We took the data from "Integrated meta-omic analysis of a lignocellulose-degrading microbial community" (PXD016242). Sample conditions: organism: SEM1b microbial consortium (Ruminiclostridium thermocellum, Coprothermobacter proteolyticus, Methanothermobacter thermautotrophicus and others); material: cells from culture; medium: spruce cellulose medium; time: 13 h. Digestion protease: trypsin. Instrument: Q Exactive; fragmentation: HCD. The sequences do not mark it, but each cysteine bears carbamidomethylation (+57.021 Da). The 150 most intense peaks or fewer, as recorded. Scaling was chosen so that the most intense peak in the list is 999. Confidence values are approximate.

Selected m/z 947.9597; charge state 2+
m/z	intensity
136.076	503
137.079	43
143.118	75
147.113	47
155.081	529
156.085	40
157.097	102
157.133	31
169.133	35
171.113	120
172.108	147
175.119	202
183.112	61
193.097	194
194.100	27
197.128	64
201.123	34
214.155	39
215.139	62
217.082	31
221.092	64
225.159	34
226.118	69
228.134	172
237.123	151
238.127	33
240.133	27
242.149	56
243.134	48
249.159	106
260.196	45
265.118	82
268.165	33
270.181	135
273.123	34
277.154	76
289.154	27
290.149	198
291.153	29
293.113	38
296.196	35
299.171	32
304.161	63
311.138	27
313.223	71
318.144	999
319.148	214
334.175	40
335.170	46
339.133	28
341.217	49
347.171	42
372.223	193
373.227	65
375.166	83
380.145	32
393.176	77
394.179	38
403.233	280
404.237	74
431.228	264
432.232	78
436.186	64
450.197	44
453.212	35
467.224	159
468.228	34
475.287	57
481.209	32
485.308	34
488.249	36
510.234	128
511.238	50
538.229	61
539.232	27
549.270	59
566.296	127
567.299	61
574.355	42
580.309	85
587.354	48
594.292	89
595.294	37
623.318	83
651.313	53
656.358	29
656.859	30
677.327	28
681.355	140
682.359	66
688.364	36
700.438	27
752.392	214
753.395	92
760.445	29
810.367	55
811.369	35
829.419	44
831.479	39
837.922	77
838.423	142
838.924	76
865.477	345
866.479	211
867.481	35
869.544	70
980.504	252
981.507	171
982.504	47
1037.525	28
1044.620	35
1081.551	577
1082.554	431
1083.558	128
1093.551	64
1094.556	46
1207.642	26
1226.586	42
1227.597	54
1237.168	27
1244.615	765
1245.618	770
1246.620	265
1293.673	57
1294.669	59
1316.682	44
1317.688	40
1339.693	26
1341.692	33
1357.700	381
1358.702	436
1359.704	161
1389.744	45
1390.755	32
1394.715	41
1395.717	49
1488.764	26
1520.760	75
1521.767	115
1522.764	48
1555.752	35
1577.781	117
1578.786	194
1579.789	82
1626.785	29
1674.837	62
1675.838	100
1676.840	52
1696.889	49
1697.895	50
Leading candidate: GYPGYLYTDLATIYER, probability 0.75; GYPGYLYTDLATLYER, probability 0.15
Annotated peaks (best match): 136.076 [Imm-Y], 137.079 [Imm-Y 13C], 155.081 [PG internal], 156.085 [PG internal 13C], 175.119 [y1], 193.097 [a2], 194.100 [a2 13C], 197.128 [TI-H2O internal], 215.139 [TI internal], 217.082 [TD internal], 221.092 [b2], 237.123 [YT-CO internal], 238.127 [YT-CO internal 13C], 249.159 [YL-CO internal], 265.118 [YT internal], 277.154 [YL internal], 290.149 [a3], 291.153 [a3 13C], 293.113 [YE internal], 304.161 [y2], 318.144 [b3], 319.148 [b3 13C], 334.175 [GYL internal], 347.171 [a4], 375.166 [b4], 380.145 [YTD internal], 431.228 [PGYL internal], 432.232 [PGYL internal 13C], 450.197 [y3-NH3], 467.224 [y3], 468.228 [y3 13C], 481.209 [YPGY internal], 510.234 [a5], 511.238 [a5 13C], 538.229 [b5], 539.232 [b5 13C], 580.309 [y4], 594.292 [PGYLY internal], 595.294 [PGYLY internal 13C], 623.318 [a6], 651.313 [b6], 681.355 [y5], 682.359 [y5 13C], 752.392 [y6], 753.395 [y6 13C], 837.922 [y14^2], 838.423 [y14^2 13C], 838.924 [y14^2 13C2], 865.477 [y7], 866.479 [y7 13C], 867.481 [y7 13C2], 980.504 [y8], 981.507 [y8 13C], 982.504 [y8 13C2], 1081.551 [y9], 1082.554 [y9 13C], 1083.558 [y9 13C2], 1227.597 [y10-NH3], 1244.615 [y10], 1245.618 [y10 13C], 1246.620 [y10 13C2], 1339.693 [y11-H2O], 1357.700 [y11], 1358.702 [y11 13C], 1359.704 [y11 13C2], 1520.760 [y12], 1521.767 [y12 13C], 1522.764 [y12 13C2], 1577.781 [y13], 1578.786 [y13 13C], 1579.789 [y13 13C2], 1674.837 [y14], 1675.838 [y14 13C], 1676.840 [y14 13C2]